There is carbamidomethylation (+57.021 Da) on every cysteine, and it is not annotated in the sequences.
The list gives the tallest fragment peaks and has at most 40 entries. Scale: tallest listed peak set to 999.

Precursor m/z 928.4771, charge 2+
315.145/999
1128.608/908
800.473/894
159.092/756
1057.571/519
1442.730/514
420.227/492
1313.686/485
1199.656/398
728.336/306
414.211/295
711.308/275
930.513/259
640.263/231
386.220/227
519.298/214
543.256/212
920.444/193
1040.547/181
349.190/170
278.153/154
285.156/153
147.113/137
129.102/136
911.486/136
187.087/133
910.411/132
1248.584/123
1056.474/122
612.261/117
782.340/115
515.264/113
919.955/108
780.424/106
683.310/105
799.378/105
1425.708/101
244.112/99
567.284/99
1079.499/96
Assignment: AGWVENAAQEPALVAAMK
Posterior probability: 99%
Runners-up: none close
Mods: none; Formula: C82H130N22O25S; Mass error: +5.3 ppm; Intensity explained: 83%; Precursor neutral mass: 1854.940 Da; Residues the ladder does not order: A1-W3, Q9-E10, P11-L13
Marked peaks:
mz,ion
129.102,y1-H2O
147.113,y1
159.092,imm W
278.153,y2
315.145,b3
349.190,y3
386.220,a4
414.211,b4
420.227,y4
515.264,a5
519.298,y5
543.256,b5
711.308,b7-NH3
728.336,b7
782.340,b8-NH3
799.378,b8
800.473,y8
910.411,b9-NH3
919.955,precursor-NH3++
1040.547,y10-NH3
1056.474,b10
1057.571,y10
1128.608,y11
1199.656,y12
1313.686,y13
1425.708,y14-NH3
1442.730,y14

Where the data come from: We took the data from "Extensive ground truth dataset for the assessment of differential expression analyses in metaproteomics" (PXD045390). Digestion of the proteins employed trypsin. MS/MS on Orbitrap Exploris 480, fragmentation by HCD.